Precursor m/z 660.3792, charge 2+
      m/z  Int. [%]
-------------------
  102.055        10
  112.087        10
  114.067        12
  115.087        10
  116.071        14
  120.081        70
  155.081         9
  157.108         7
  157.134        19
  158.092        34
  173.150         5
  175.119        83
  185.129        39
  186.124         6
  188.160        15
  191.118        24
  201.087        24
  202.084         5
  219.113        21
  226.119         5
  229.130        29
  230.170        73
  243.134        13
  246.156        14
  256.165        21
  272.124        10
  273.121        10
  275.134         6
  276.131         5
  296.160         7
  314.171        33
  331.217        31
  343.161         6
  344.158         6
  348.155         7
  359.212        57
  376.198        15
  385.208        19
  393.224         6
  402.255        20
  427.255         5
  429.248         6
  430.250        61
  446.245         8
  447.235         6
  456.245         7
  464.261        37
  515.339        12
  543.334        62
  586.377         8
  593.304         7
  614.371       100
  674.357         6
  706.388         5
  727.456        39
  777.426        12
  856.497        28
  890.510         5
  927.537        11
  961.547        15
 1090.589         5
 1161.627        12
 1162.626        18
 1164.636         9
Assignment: [TMT6plex]-EAIAIEAFAR (99%)
Explained intensity: 85% | Bonds covered: 9 of 9 | Protein match: T-complex protein 1 subunit beta (CCT2, Q9W392) | Protein positions: 432-441 | Order not shown by the fragments: none
Peaks accounted for: b4 = 614.371 | y1 = 175.119 | intact tag = 230.170 | Imm-F = 120.081 | b3 = 543.334 | b2 = 430.250 | b1 = 359.212 | b5 = 727.456 | int(AI) = 185.129 | y4 = 464.261 | y1-NH3 = 158.092 | int(AIE) = 314.171 | a1 = 331.217 | y2-NH3 = 229.130 | b6 = 856.497 | int(AF-CO) = 191.118 | int(EA) = 201.087 | int(AF) = 219.113 | int(AIA) = 256.165 | a2 = 402.255 | int(AI-CO) = 157.134 | int(AIEA) = 385.208 | y9 = 961.547 | y3-NH3 = 376.198 | y2 = 246.156 | int(IE) = 243.134 | a3 = 515.339 | y7 = 777.426 | b7 = 927.537 | Imm-R-NH3 = 112.087 | Imm-E = 102.055 | a4 = 586.377 | y5 = 593.304 | int(EAF) = 348.155 | y1-H2O = 157.108 | int(AIE-H2O) = 296.160 | y4-NH3 = 447.235 | y3 = 393.224 | y8 = 890.510 | int(IAIE) = 427.255 | y6 = 706.388

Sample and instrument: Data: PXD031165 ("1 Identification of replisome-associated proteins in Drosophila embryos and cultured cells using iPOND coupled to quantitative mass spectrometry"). Species of origin: Drosophila melanogaster. Recorded for this sample: material: whole embryos; time: 3-5 h after egg laying (post-MZT); extract: iPOND streptavidin pull-down of EdU-labelled nascent chromatin; multiplexed conditions: EdU pulse and thymidine chase replicates. Proteolytic enzyme: trypsin. Precursors were fragmented using HCD.